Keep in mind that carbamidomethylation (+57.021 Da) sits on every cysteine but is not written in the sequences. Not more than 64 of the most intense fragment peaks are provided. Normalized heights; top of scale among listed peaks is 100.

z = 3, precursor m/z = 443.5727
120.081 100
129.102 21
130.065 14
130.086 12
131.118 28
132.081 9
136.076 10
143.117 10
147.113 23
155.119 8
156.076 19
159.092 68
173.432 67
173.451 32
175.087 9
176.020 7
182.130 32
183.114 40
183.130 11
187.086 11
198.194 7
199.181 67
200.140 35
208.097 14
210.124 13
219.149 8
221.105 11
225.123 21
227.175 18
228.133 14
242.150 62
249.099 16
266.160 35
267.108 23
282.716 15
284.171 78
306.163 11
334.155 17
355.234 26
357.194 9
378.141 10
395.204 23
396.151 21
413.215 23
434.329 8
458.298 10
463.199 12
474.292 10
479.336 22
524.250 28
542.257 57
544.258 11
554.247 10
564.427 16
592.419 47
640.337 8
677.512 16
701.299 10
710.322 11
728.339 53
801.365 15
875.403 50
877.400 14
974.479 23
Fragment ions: y(1) 147.113, y(2) 284.171, y(3) 413.215, y(4) 542.257, y(5) 728.339, y(6) 875.403, y(7) 974.479, b(2) 227.175, b(3) 355.234, y(1)-H2O 129.102, y(1)-NH3 130.086, y(2)-H2O 266.160, y(3)-H2O 395.204, y(4)-H2O 524.250, y(5)-H2O 710.322, a(2) 199.181, int(QV-CO) 200.140, int(QV) 228.133, int(LQ) 242.150, int(EH-H2O) 249.099, int(EH) 267.108, int(FW-CO) 306.163, int(FW) 334.155, int(EEH-H2O) 378.141, int(EEH) 396.151, int(FWE) 463.199, immonium F 120.081, immonium W 159.092
First choice: ILQVFWEEHK - 0.99
Chemical formula: C64H93N15O16
Calculated mass: 1327.6925 Da
Mass error: +2.9 ppm
Share of listed intensity explained: 61%
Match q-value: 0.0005
Source protein: Protein chibby homolog 2 (Cby2, Q32MG2)
Position in protein: 194-203
Taxon: Mus musculus
Neutral mass: 1327.696 Da

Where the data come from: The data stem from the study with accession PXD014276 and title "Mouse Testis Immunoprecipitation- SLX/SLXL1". Material from Mus musculus was analysed. Digestion enzyme: trypsin. The method of fragmentation was HCD.